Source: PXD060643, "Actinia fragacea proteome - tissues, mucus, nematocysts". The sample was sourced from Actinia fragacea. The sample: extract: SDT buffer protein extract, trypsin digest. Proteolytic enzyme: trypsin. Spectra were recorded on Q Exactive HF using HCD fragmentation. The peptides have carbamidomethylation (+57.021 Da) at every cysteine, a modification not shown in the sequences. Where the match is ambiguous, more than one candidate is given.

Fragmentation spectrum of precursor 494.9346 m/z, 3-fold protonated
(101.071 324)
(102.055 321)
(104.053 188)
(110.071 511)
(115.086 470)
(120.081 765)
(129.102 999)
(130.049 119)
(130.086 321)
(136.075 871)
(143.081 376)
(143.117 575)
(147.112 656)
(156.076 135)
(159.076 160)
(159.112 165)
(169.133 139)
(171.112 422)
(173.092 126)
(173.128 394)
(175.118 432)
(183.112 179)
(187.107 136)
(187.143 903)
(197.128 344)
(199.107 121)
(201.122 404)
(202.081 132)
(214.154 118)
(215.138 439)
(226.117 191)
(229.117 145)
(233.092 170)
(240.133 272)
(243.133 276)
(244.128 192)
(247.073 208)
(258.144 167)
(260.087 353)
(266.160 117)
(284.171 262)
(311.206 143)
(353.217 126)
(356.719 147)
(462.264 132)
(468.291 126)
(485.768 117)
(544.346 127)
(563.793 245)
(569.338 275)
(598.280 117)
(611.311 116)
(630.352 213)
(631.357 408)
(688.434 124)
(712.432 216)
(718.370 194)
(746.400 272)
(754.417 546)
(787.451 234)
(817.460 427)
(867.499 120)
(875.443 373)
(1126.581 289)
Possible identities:
1) AATISGDLGQTALHK, probability 0.99
Mods: none; Elemental formula: C63H107N19O22; Monoisotopic mass: 1481.7838 Da; Precursor mass error: -1.2 ppm; Bonds covered: 9 of 14; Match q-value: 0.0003; Residues whose order the peaks leave open: S5-D7, G9-Q10, A12-L13
Identified fragments: y1-H2O+ at 129.102, y1+ at 147.112, y7+ at 754.417, imm H at 110.071, a2+ at 115.086, b2+ at 143.081, internal-SGD at 260.087, imm Q at 101.071, y1-NH3+ at 130.086, y11+ at 1126.581, y5+ at 569.338, internal-ISG-H2O at 240.133, y2+ at 284.171, y11++ at 563.793, b3+ at 244.128, b3-H2O+ at 226.117, internal-ISG at 258.144, y4+ at 468.291, y8+ at 867.499, y2-H2O+ at 266.160, b7-H2O+ at 598.280